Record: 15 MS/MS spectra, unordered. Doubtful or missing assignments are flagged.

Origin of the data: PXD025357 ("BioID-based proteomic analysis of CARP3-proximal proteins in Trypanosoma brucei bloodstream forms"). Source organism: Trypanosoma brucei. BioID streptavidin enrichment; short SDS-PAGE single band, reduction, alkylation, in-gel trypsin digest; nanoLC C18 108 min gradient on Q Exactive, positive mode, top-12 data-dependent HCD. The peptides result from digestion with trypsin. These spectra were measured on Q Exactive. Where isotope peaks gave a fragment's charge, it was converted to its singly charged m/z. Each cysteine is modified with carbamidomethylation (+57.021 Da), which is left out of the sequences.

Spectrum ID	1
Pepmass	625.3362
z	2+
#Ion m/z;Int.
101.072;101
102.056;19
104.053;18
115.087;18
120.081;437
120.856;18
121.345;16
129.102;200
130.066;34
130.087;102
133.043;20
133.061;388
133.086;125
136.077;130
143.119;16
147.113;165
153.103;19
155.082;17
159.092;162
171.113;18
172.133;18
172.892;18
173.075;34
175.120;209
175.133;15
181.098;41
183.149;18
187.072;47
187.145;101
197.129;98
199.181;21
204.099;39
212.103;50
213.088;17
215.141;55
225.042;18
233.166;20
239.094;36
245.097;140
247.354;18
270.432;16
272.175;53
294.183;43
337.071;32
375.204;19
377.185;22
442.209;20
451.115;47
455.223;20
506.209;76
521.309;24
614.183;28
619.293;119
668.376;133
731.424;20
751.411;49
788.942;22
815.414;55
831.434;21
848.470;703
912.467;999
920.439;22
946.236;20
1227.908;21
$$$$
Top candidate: [-17.0265]-QILPM[+15.9949]FNLFK [0.90]
Mass error: +0.1 ppm | Order not shown by the fragments: Q1-L3, N7-L8
Identified fragments: 147.113 = y1 +K | 294.183 = y2 +F | 521.309 = y4 +NL | 668.376 = y5 +F | 815.414 = y6 +M[+15.9949] | 912.467 = y7 +P | 129.102 = y1-18 | 130.087 = y1-17 | 751.411 = y6-64 | 848.470 = y7-64 | 197.129 = a2 | 375.204 = int. FNL | 506.209 = int. PM[+15.9949]FN | 619.293 = int. PM[+15.9949]FNL | 101.072 = imm. Q | 104.053 = imm. M | 120.081 = imm. F

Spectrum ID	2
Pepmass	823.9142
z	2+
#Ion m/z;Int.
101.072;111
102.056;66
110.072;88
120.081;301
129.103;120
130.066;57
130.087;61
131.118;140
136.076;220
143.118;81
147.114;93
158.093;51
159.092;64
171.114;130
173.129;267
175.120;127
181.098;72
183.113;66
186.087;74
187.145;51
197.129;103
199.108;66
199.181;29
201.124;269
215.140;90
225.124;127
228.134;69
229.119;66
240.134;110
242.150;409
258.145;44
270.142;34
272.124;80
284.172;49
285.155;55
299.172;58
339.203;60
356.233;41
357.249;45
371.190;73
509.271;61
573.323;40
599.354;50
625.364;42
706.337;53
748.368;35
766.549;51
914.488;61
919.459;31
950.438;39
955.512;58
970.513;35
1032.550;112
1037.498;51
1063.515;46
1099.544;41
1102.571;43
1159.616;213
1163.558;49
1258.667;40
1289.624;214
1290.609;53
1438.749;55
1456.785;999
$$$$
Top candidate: unassigned

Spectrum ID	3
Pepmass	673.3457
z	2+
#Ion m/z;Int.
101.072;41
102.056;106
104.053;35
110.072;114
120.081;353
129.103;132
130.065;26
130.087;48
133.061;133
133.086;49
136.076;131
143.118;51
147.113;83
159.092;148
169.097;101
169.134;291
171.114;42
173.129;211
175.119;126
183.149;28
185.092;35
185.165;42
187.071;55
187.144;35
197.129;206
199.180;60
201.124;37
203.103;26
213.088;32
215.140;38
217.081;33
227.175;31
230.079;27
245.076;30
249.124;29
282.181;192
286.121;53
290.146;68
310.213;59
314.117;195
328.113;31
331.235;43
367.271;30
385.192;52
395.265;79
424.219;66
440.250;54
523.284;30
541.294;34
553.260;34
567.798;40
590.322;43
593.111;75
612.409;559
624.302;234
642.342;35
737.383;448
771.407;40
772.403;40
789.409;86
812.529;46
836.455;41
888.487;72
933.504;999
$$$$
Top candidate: unidentified

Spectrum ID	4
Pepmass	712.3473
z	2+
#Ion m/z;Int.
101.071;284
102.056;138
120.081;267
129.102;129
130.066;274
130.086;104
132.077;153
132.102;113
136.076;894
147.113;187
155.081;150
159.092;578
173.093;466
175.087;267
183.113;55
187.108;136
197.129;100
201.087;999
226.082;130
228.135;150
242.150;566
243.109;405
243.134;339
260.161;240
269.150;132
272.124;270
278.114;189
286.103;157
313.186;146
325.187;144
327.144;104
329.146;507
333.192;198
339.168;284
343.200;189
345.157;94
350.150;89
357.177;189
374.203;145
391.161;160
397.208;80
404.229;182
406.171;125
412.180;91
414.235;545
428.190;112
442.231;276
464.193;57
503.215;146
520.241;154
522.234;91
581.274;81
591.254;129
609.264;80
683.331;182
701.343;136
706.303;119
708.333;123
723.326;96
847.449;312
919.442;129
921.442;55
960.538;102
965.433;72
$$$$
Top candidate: no confident match

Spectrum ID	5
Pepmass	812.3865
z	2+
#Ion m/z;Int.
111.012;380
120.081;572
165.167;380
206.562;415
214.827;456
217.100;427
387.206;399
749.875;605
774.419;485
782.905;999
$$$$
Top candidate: not identified

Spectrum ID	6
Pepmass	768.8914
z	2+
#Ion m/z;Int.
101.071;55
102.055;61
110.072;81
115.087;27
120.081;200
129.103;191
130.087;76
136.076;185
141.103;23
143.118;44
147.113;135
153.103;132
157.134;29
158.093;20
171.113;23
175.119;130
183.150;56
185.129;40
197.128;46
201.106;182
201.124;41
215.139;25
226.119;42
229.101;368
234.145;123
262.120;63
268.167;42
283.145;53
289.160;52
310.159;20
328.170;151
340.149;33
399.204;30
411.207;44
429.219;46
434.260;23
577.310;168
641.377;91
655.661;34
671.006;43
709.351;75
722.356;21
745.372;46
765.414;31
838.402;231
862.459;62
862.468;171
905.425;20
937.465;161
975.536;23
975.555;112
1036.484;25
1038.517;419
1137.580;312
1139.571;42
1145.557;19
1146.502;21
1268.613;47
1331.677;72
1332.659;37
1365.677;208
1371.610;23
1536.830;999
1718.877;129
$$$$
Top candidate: not identified

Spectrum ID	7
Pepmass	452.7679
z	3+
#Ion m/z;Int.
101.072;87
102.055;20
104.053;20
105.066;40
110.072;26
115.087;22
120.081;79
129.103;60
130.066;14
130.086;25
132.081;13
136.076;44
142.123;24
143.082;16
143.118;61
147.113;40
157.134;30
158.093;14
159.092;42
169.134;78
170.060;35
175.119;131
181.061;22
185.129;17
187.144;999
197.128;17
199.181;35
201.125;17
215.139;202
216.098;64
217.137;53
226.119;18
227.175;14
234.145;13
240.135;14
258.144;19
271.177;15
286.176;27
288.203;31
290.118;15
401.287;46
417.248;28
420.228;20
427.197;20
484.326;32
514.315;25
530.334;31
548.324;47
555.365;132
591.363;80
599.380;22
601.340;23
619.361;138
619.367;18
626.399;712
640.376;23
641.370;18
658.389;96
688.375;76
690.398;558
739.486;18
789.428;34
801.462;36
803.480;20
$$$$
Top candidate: no confident match

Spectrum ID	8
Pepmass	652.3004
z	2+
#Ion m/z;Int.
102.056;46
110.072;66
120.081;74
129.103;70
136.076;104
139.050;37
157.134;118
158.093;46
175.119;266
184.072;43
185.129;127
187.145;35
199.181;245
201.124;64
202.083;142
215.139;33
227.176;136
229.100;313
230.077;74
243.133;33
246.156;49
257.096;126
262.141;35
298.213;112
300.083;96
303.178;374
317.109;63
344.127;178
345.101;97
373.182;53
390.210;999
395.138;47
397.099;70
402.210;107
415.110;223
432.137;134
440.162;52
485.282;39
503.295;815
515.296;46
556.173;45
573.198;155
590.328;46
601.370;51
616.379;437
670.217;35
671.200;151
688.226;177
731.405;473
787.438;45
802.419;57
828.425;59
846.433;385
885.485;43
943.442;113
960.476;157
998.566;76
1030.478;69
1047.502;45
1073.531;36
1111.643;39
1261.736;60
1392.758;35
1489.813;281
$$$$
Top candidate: no peptide assigned

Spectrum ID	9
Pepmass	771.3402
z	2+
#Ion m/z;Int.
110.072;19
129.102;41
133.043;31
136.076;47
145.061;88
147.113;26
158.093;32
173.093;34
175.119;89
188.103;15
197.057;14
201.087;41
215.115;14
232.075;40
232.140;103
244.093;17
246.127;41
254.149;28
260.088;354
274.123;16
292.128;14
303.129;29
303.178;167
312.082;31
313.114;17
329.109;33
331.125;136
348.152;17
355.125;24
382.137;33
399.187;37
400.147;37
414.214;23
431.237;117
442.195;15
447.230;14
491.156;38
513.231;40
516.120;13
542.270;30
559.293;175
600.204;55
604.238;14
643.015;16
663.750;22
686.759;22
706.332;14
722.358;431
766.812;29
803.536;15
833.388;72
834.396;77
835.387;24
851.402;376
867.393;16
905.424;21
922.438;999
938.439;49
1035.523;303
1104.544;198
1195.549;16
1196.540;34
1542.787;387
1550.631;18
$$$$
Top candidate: not identified

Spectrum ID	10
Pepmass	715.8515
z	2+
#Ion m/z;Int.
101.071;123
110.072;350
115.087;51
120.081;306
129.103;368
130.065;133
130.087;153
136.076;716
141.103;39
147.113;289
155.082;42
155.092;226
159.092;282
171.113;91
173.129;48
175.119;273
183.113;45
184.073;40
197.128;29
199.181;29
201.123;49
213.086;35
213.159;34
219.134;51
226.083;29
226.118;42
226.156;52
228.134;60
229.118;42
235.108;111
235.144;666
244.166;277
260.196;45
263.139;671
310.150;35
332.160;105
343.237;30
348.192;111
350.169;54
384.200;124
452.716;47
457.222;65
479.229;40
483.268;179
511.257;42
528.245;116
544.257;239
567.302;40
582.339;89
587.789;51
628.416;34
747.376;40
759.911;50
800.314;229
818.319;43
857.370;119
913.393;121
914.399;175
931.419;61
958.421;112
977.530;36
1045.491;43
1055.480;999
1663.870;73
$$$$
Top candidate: VYIPTYFEQDR [0.70]
Identified fragments: 175.119 = y1 +R | 857.370 = y6 | 958.421 = y7 +T | 1055.480 = y8 +P | 528.245 = y8(2+) | 263.139 = b2 +VY | 235.144 = a2 | 101.071 = imm. Q | 120.081 = imm. F | 136.076 = imm. Y

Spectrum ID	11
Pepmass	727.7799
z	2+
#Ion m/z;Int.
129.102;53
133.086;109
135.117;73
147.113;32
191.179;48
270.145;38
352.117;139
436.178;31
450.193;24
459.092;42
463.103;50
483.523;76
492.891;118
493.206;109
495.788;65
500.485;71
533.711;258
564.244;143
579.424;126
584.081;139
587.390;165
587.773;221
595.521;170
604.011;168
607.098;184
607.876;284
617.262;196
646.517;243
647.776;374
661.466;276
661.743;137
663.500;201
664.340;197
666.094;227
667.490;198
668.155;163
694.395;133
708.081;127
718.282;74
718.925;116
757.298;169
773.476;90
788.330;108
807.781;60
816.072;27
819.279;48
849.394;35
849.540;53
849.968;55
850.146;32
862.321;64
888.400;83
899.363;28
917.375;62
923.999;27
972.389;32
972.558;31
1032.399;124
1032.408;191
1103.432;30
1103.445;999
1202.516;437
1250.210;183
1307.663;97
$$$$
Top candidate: no peptide assigned

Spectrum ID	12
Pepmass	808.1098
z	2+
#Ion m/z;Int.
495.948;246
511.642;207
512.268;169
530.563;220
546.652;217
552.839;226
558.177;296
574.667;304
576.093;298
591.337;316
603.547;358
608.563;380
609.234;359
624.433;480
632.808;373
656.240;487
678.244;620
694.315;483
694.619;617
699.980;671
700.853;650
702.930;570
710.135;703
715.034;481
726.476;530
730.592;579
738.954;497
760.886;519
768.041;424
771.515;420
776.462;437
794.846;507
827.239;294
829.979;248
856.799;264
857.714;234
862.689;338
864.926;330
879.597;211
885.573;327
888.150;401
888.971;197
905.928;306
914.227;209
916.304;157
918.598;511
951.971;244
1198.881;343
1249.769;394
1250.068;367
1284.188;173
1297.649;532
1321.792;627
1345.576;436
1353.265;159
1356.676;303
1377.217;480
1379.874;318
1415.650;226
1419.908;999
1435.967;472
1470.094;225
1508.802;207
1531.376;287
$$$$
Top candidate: none found

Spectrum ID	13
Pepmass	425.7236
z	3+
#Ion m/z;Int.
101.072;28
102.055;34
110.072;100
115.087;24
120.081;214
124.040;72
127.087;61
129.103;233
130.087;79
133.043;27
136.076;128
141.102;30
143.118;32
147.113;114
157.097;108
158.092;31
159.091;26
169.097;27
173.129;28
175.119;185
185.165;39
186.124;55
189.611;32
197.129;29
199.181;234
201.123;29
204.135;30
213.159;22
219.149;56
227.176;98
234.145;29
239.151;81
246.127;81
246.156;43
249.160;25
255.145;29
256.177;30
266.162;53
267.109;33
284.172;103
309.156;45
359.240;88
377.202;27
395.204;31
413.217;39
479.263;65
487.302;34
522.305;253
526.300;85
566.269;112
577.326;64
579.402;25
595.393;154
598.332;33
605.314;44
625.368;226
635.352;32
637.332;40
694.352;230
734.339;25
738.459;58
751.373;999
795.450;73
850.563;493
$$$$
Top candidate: unidentified

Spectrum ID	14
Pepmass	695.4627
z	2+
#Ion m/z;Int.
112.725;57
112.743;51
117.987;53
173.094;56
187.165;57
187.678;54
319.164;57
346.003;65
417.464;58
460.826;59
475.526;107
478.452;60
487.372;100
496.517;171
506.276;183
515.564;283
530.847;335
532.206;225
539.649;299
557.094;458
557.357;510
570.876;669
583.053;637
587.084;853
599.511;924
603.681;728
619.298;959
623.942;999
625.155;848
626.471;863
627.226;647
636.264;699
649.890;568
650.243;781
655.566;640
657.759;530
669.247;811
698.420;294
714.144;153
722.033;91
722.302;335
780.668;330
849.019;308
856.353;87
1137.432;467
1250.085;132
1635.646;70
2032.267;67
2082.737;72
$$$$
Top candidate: no confident match

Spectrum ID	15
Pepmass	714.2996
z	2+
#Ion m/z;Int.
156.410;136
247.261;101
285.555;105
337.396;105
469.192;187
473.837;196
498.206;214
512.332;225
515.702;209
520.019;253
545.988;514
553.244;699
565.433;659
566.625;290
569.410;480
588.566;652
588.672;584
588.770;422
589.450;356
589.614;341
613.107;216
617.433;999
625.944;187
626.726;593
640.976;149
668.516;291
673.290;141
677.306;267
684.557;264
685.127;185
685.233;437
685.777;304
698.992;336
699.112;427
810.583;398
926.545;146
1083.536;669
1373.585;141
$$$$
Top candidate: none found